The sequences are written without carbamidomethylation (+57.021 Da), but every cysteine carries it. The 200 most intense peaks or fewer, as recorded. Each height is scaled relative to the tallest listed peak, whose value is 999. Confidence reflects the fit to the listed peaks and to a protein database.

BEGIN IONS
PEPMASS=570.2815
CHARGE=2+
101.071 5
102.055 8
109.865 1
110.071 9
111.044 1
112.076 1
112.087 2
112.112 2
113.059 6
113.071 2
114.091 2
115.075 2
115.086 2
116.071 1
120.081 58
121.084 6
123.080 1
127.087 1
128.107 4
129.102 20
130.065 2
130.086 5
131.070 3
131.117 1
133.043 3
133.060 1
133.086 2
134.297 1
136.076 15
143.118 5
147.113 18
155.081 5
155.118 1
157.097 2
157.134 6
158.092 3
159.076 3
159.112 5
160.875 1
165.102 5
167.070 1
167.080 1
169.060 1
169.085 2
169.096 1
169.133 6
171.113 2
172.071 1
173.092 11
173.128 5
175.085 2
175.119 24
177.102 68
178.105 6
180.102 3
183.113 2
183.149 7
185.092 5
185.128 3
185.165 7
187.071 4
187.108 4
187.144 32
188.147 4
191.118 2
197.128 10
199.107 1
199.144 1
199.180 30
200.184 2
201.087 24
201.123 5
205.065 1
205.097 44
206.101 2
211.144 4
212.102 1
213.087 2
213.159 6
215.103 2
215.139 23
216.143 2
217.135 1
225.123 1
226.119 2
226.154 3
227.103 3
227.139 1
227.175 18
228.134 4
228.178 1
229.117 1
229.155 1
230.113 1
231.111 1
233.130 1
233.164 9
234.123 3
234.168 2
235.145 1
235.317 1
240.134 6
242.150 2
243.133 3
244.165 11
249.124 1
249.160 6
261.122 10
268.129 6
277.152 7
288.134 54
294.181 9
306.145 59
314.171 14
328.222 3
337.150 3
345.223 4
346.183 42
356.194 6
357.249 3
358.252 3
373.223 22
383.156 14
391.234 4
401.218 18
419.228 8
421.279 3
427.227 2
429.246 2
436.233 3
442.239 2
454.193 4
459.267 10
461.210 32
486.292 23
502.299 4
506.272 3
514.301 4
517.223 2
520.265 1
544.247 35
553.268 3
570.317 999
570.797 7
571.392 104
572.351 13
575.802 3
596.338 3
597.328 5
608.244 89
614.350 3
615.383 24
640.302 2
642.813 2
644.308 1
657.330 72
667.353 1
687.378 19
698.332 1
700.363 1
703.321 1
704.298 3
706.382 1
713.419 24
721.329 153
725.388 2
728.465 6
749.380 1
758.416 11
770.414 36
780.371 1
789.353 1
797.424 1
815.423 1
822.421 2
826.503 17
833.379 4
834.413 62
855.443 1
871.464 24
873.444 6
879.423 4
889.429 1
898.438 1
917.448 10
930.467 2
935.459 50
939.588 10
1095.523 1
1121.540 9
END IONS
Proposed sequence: GFTLLM(ox)DGNR
Confidence: very high, 99%
Chemical formula: C48H78N14O16S
Bond coverage: 7 of 9
Neutral mass: 1138.548 Da
Residues the ladder does not order: G1-F2, G8-N9
Peaks accounted for: 721.329: y6, 608.244: y5, 657.330: y6-CH4SO, 177.102: a2, 834.413: y7, 306.145: b3, 120.081: Imm-F, 288.134: b3-H2O, 935.459: y8, 205.097: b2, 346.183: y3, 770.414: y7-CH4SO, 544.247: y5-CH4SO, 187.144: internal TL-CO, 461.210: y4, 199.180: internal LL-CO, 175.119: y1, 871.464: y8-CH4SO, 215.139: internal TL, 401.218: b4-H2O, 227.175: internal LL, 917.448: y8-H2O, 197.128: internal TL-H2O, 419.228: b4, 121.084: Imm-F iso1, 178.105: a2 iso1, 514.301: b5-H2O, 188.147: internal TL-CO iso1, 391.234: a4, 833.379: b8-H2O, 158.092: y1-NH3, 328.222: internal TLL, 704.298: y6-NH3, 216.143: internal TL iso1, 206.101: b2 iso1, 200.184: internal LL-CO iso1, 112.087: Imm-R-NH3, 172.071: internal GN, 249.124: internal FT, 231.111: internal FT-H2O, 703.321: y6-H2O, 228.178: internal LL iso1

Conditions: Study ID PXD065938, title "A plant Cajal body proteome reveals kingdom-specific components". Biological source: Nicotiana benthamiana. The sample: material: leaf nuclear fractions and isolated Cajal bodies; extract: fluorescence-activated sorted nuclei and particles, crosslink reversed; method: label-free, Orbitrap Exploris 480, top20 HCD; pooled peak list. Digestion was done with trypsin. These are deconvoluted peaks, so an ion of higher charge, the precursor included, can appear at its 1+ m/z.